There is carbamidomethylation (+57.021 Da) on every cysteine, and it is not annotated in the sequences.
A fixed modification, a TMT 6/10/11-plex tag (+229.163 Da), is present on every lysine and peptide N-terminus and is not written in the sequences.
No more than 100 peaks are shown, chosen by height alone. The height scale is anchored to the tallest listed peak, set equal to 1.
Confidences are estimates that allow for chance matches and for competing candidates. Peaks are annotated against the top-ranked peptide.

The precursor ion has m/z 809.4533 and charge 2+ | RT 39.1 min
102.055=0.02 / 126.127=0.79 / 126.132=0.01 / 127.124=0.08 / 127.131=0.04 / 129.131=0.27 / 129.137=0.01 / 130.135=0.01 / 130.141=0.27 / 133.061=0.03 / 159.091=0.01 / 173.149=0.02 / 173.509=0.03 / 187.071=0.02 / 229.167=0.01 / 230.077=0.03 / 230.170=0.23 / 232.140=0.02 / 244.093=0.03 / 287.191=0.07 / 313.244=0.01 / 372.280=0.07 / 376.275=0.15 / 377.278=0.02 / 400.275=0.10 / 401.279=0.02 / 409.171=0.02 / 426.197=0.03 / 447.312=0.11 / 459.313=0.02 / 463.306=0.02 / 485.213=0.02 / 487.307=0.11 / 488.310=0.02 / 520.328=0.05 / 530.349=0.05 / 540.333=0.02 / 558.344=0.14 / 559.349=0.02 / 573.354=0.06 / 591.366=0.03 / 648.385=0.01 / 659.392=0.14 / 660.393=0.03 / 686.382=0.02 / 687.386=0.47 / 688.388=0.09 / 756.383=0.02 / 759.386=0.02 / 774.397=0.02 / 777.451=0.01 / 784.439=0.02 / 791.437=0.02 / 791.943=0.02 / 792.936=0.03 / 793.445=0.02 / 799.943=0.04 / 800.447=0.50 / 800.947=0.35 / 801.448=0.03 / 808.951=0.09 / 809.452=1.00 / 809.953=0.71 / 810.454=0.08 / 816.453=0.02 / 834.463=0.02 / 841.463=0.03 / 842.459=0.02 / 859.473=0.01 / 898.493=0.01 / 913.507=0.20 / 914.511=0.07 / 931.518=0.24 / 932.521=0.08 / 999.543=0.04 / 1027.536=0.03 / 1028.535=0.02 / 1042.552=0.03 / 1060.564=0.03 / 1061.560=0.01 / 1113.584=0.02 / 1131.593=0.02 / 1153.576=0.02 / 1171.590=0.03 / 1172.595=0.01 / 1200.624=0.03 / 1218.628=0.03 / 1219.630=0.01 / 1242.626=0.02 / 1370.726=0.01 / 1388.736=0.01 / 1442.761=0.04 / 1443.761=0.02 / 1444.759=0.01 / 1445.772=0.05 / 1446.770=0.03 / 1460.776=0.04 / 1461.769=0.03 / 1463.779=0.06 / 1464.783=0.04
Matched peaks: none
Proposed peptide: no reliable match

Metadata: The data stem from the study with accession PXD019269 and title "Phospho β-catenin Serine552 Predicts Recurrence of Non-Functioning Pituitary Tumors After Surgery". The sample originates from Homo sapiens. Sample details: material: pituitary tumour tissue; clinical group: non-functioning pituitary tumour; extract: TiO2 phosphopeptide enrichment; tmt channels: non-invasive/non-recurrent (126), invasive (127, 129), recurrent (130); fraction: bRPLC fraction 12. Cleaved with trypsin. MS2 spectra: HCD, acquired on LTQ Orbitrap.